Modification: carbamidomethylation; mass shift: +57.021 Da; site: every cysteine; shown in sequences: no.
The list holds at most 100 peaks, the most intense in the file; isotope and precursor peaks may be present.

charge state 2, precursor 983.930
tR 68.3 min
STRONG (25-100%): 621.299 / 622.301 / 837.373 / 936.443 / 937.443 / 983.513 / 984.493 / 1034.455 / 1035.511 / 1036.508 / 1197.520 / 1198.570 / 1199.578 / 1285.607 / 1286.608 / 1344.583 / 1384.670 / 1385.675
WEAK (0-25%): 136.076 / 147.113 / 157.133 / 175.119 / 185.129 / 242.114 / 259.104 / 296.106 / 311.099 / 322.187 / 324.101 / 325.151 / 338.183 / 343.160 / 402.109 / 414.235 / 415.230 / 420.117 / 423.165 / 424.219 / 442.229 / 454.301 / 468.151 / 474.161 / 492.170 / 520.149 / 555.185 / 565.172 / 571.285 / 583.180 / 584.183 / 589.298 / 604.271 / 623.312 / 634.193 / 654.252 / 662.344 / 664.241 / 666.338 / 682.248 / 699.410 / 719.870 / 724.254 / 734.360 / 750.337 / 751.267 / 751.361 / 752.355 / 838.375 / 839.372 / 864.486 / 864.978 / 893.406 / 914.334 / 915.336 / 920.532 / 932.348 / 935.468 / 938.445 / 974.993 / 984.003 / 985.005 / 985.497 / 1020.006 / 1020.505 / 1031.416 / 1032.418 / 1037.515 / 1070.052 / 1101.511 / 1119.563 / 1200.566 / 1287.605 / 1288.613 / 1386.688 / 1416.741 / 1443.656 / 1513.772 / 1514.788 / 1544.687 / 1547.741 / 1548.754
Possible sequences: {"DGSCYVSYVVSEPGEYR": "very strong"}
PTMs: only the fixed ones | Molecular formula: C85H123N21O31S | Intensity explained: 66% | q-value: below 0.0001 | Residues the ladder does not order: D1-C4, P13-E15
Explained peaks: y1 = 175.119; y2 = 338.183; y5 = 621.299; y6 = 750.337; y7 = 837.373; y8 = 936.443; y9 = 1035.511; y10 = 1198.570; y11 = 1285.607; y12 = 1384.670; y13 = 1547.741; b4 = 420.117; b5 = 583.180; b6 = 682.248; b8 = 932.348; b9 = 1031.416; y5-NH3 = 604.271; b4-H2O = 402.109; b5-H2O = 565.172; b6-H2O = 664.241; b7-H2O = 751.267; b8-H2O = 914.334; a5 = 555.185; a6 = 654.252; internal CY-CO = 296.106; internal CY = 324.101; internal GSCY = 468.151; imm Y = 136.076; b5 isotope = 584.183; y5 isotope = 622.301; y7 isotope = 838.375; y7 2nd isotope = 839.372; b8-H2O isotope = 915.336; y8 isotope = 937.443; y8 2nd isotope = 938.445; b9 isotope = 1032.418; y9 isotope = 1036.508; y9 2nd isotope = 1037.515; y10 isotope = 1199.578; y11 isotope = 1286.608; y11 2nd isotope = 1287.605; y11 3rd isotope = 1288.613; y12 isotope = 1385.675; y12 2nd isotope = 1386.688; y13 isotope = 1548.754

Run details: Origin (species): Nasonia vitripennis. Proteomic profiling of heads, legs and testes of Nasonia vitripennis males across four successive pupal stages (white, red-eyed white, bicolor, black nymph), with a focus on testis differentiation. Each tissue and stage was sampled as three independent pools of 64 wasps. Peptides were generated by digestion with trypsin. Mass spectrometer: Q Exactive HF.